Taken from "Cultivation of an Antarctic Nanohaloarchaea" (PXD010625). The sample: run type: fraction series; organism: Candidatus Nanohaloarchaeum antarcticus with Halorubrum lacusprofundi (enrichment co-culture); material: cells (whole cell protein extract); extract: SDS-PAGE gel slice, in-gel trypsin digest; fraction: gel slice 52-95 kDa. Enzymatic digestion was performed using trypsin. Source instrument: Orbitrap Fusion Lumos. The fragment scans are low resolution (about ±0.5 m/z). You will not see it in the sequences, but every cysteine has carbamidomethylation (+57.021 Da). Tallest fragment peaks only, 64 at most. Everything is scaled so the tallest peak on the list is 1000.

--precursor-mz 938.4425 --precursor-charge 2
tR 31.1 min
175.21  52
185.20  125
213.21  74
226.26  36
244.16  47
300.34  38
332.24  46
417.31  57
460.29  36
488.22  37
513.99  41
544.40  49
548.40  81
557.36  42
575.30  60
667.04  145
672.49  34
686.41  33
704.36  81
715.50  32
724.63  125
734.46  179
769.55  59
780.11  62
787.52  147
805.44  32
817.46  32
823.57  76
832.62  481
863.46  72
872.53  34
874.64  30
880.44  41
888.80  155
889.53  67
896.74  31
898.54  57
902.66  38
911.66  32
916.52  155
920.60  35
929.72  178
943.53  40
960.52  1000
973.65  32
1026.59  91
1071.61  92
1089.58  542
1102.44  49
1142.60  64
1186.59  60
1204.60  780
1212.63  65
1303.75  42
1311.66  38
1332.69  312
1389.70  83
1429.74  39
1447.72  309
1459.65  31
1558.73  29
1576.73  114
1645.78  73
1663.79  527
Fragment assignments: 175.21 -> y1 +R; 417.31 -> y3 +LE; 548.40 -> y4 +M; 734.46 -> y5 +W; 863.46 -> y6 +E; 960.52 -> y7 +P; 1089.58 -> y8 +E; 1204.60 -> y9 +D; 1332.69 -> y10 +K; 667.04 -> y10 2+; 1447.72 -> y11 +D; 724.63 -> y11 2+; 1576.73 -> y12 +E; 1663.79 -> y13 +S; 832.62 -> y13 2+; 888.80 -> y14 2+ +I; 213.21 -> b2 +VI; 300.34 -> b3 +S; 544.40 -> b5 +ED; 672.49 -> b6 +K; 787.52 -> b7 +D; 916.52 -> b8 +E; 1142.60 -> b10 +PE; 1459.65 -> b12 +WM; 943.53 -> y7-NH3; 1071.61 -> y8-H2O; 1186.59 -> y9-H2O; 1429.74 -> y11-H2O; 1558.73 -> y12-H2O; 1645.78 -> y13-H2O; 769.55 -> b7-H2O; 898.54 -> b8-H2O; 1311.66 -> b11-NH3; 185.20 -> a2; 929.72 -> prec-H2O 2+
Top hit: VISEDKDEPEWMLER [very strong, 99%]
Mods: none
Formula: C81H126N20O29S
Calculated monoisotopic mass: 1874.8720 Da
Cleavages seen: 13 of 14
Order not shown by the fragments: L13-E14